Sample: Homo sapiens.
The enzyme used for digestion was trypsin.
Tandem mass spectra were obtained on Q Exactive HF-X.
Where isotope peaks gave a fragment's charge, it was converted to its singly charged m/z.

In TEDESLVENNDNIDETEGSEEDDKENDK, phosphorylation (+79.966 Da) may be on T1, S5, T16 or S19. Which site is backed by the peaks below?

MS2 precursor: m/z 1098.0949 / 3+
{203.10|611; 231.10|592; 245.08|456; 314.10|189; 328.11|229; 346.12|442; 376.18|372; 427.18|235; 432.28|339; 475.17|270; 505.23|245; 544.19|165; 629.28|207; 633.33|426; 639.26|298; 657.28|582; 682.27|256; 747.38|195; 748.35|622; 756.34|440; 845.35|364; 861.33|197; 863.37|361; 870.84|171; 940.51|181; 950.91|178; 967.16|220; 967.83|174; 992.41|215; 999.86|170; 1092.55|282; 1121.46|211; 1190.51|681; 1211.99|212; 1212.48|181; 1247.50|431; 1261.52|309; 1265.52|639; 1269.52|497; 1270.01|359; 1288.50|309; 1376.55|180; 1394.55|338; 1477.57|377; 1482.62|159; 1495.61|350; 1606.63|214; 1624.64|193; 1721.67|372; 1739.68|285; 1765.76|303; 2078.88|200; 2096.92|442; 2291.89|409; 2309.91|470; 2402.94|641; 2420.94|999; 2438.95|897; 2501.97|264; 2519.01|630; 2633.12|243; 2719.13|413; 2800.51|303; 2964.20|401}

The evidence from b2 at 231.10, b3 at 346.12 and b4 at 475.17 fits S5 and not T1. y22^2 at 1269.52, y20 at 2309.91 and y21 at 2438.95 will fit S5 but will not fit T16. The ions y11 at 1265.52, y22^2 at 1269.52 and y21 at 2438.95 fit S5 and not S19. site: S5 | peptide: TEDES[Phospho]LVENNDNIDETEGSEEDDKENDK.

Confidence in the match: 0.98
What each peak is: a2 = 203.10, b2 = 231.10, ED internal = 245.08, b3-H2O = 328.11, b3 = 346.12, y3 = 376.18, b4 = 475.17, y4 = 505.23, b5-H3PO4 = 544.19, y5 = 633.33, b6-H3PO4 = 657.28, y6 = 748.35, b7-H3PO4 = 756.34, y7-H2O = 845.35, y15-H2O^2 = 861.33, y7 = 863.37, y8 = 992.41, y9 = 1121.46, y11-H2O = 1247.50, y11 = 1265.52, y22^2 = 1269.52, y12-H2O = 1376.55, y12 = 1394.55, y13-H2O = 1477.57, y26-H3PO4^2 = 1482.62, y13 = 1495.61, y14-H2O = 1606.63, y14 = 1624.64, y15-H2O = 1721.67, y15 = 1739.68, y20-H2O = 2291.89, y20 = 2309.91, y21-H2O = 2420.94, y21 = 2438.95, y23-H2O = 2633.12, y26-H3PO4 = 2964.20